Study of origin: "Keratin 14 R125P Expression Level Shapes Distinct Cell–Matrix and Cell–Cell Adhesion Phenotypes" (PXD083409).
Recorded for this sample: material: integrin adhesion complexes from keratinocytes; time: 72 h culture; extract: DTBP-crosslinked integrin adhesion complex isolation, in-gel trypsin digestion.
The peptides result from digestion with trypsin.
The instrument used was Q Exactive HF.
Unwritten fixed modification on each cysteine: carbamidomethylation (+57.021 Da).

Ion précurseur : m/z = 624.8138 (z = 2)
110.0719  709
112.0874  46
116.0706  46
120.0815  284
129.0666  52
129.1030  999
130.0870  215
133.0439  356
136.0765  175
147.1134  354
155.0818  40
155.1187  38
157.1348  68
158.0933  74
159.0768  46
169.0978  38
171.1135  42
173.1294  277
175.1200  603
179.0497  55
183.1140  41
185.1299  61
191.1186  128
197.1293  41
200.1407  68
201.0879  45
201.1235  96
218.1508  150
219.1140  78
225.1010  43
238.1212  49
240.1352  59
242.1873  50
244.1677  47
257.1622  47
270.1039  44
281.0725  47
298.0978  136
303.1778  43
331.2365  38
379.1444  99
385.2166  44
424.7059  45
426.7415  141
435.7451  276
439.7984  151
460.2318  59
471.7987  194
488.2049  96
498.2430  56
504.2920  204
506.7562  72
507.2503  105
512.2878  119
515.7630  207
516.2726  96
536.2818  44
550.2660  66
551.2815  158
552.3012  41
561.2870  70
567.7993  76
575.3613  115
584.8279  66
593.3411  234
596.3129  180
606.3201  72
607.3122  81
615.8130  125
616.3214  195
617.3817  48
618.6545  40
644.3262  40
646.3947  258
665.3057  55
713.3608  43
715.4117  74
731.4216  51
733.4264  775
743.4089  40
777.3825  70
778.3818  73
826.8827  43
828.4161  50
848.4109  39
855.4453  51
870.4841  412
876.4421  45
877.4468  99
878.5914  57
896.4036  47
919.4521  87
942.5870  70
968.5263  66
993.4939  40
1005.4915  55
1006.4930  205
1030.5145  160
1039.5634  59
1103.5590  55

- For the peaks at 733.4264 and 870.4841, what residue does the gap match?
  Spacing 137.0577 -> histidine (H), residue mass 137.0589.

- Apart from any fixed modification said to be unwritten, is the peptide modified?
  No, none.

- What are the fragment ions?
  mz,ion
733.4264,y7
110.0719,H immonium
175.1200,y1
870.4841,y8
133.0439,C(cam) immonium
120.0815,F immonium
435.7451,y8(2+)
646.3947,y6
515.7630,y9(2+)
1030.5145,y9
551.2815,y10(2+)
426.7415,y8-H2O(2+)
191.1186,a2
615.8130,prec-H2O(2+)
575.3613,y5
507.2503,y9-NH3(2+)
379.1444,b3
219.1140,b2
715.4117,y7-H2O
158.0933,y1-NH3
506.7562,y9-H2O(2+)
257.1622,y2-NH3
112.0874,R-NH3 immonium

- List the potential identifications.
  FACHSASLTVR (confident, 99%)

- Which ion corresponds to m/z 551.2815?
  m/z 551.2815 is assigned as y10(2+), that is, the last 10 residues (ACHSASLTVR), charge 2+.

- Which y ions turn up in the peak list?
  y1, y5, y6, y7, y8, y9 and y10.